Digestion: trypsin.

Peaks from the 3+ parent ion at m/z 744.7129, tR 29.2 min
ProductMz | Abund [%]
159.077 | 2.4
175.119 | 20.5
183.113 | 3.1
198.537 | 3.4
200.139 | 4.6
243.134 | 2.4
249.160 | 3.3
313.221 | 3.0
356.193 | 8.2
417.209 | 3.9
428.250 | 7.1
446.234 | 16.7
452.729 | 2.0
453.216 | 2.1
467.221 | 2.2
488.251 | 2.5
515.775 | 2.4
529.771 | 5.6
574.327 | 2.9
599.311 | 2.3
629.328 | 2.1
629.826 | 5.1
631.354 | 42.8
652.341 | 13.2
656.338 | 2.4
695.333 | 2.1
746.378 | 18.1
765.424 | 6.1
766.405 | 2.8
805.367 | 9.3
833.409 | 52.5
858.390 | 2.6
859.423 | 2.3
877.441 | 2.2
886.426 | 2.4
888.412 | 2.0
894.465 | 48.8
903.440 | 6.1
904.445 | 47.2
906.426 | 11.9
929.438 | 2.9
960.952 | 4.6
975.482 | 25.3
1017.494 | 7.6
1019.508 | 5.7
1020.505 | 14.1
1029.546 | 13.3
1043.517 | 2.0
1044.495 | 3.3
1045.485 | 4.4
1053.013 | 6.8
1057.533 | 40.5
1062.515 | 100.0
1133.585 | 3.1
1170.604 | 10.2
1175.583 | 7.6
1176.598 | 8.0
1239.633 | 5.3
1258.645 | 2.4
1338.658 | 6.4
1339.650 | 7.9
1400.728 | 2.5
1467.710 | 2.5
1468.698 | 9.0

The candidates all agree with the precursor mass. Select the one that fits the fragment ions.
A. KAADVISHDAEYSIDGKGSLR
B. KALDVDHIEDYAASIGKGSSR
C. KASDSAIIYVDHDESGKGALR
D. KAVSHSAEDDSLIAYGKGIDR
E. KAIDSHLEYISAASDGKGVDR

Result: E, KAIDSHLEYISAASDGKGVDR.

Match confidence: 99%
Assignments:
159.077	int SA
175.119	y1
183.113	b2-NH3
200.139	b2
243.134	int LE
313.221	b3
417.209	y8^2
428.250	b4
446.234	y4
452.729	y9^2
467.221	int SHLE
488.251	y10^2
574.327	y5
629.328	b11^2
631.354	y6
652.341	b6
656.338	b12-NH3^2
746.378	y7
765.424	b7
833.409	y8
859.423	y16^2
877.441	b8-NH3
886.426	y9-H2O
894.465	b8
904.445	y9
975.482	y10
1020.505	b20-H2O^2
1043.517	y20-H2O^2
1044.495	y11-H2O
1045.485	y11-NH3
1057.533	b9
1062.515	y11
1170.604	b10
1239.633	b11-H2O
1338.658	y13
1467.710	y14